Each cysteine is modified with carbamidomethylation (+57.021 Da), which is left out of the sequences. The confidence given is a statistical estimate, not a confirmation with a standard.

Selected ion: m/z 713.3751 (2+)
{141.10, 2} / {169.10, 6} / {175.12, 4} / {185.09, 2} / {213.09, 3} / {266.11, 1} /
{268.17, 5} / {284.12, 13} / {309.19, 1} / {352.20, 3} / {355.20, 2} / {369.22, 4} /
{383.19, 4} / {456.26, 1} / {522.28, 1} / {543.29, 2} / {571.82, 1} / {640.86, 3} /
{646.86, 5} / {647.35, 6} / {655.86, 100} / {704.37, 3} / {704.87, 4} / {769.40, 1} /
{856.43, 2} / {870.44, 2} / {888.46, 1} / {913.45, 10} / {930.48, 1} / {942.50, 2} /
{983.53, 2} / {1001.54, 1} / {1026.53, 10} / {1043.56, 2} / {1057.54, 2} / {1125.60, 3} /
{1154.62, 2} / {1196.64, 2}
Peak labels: y1 (175.12), y3 (369.22), y4 (456.26), y5 (543.29), y9 (930.48), y10 (1043.56), y10++ (522.28), y11++ (571.82), y13++ (655.86), b2 (213.09), b3 (284.12), b4 (383.19), y3-NH3 (352.20), y7-NH3 (769.40), y8-NH3 (856.43), y9-NH3 (913.45), y10-NH3 (1026.53), y11-NH3 (1125.60), y12-NH3 (1196.64), y13-H2O++ (646.86), y13-NH3++ (647.35), b3-H2O (266.11), a2 (185.09), a4 (355.20), precursor-H2O++ (704.37), precursor-NH3++ (704.87), int PA-CO (141.10), int PA (169.10), int PAV (268.17)
Rank 1: DPAVLGSSRSSPPR
Estimated confidence: 99%
Molecular formula: C59H100N20O21
Precursor mass error: -1.1 ppm
Share of listed intensity explained: 93%
Precursor neutral mass: 1424.736 Da

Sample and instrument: Sample details: run type: standard. Ion dissociation was performed by HCD. Sample: chemically synthesised peptides.